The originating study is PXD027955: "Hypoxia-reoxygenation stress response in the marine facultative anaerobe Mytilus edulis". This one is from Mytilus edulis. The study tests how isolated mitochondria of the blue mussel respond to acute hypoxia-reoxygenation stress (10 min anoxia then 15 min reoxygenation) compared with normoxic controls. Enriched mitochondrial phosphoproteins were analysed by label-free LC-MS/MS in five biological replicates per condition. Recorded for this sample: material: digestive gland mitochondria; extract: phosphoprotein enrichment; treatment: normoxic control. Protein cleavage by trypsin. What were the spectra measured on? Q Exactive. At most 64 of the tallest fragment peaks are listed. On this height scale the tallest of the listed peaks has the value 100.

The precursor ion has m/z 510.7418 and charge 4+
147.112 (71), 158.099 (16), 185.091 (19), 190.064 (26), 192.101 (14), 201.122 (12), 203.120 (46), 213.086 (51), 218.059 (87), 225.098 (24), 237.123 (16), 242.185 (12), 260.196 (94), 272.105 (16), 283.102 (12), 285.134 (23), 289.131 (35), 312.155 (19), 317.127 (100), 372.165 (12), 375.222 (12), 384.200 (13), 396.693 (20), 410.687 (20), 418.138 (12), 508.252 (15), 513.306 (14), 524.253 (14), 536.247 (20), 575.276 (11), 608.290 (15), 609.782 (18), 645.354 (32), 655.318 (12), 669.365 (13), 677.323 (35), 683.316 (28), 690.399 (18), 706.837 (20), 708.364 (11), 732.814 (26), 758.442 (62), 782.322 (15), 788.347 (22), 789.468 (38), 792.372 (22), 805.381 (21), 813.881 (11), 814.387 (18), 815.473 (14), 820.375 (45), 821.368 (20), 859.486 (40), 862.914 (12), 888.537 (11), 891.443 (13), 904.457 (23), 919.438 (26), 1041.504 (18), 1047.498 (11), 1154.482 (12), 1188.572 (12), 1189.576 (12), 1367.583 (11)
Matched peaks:
147.112,y1
260.196,y2
375.222,y3
677.323,y6
805.381,y7
904.457,y8
1041.504,y9
1188.572,y10
706.837,y12(2+)
813.881,y14(2+)
575.276,y15(3+)
608.290,y16(3+)
218.059,b2
317.127,b3
242.185,y2-H2O
788.347,y7-NH3
190.064,a2
289.131,a3
312.155,internal VPD
372.165,internal SHF
384.200,internal FHV
418.138,internal GNMD
536.247,internal PDVSH
683.316,internal PDVSHF
814.387,y14(2+) M+1
1189.576,y10 M+1
ID: C[Carbamidomethyl]GVPDVSHFHVQGNMDIK, firm
Chemical formula: C87H134N26O27S2
Theoretical neutral mass: 2038.9353 Da
Mass error: +1.4 ppm
Intensity explained: 48%
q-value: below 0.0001
Neutral mass: 2038.938 Da